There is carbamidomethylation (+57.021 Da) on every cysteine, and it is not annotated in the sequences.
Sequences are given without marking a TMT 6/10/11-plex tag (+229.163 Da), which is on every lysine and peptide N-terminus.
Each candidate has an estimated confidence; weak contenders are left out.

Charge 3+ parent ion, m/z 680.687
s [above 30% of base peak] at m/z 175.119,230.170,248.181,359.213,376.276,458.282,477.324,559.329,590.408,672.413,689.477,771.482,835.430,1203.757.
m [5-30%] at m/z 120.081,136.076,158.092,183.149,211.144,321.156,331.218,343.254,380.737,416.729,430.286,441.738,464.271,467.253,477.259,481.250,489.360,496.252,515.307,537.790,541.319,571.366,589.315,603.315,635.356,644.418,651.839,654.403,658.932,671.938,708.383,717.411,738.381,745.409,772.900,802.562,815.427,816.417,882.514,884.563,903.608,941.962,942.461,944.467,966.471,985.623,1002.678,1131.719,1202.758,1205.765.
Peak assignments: 120.081 = imm F, 136.076 = imm Y, 158.092 = y1-NH3, 175.119 = y1, 230.170 = cleaved tag, 321.156 = y2-NH3, 359.213 = b4(2+), 416.729 = b5(2+), 464.271 = b2, 481.250 = b6(2+), 496.252 = y4, 537.790 = b7(2+), 603.315 = b8(2+), 651.839 = b9(2+), 708.383 = b10(2+), 738.381 = y6, 772.900 = b11(2+), 815.427 = b5-NH3, 816.417 = b12(2+), 835.430 = y7, 944.467 = b6-NH3, 966.471 = y8
Suggested sequence: SFPRDELMPLESAYR
Probability correct: 99%
Molecular formula: C88[13C]4H143N22[15N]O27S
Intensity explained: 37%
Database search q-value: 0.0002
Protein: Cartilage-associated protein (CRTAP, O75718)
Position in protein: 35-49
Observed mass: 2039.039 Da

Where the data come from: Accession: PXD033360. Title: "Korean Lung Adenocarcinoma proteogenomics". The biological material was derived from Homo sapiens. Protease for the digest: trypsin. Recorded with HCD fragmentation (instrument: Q Exactive).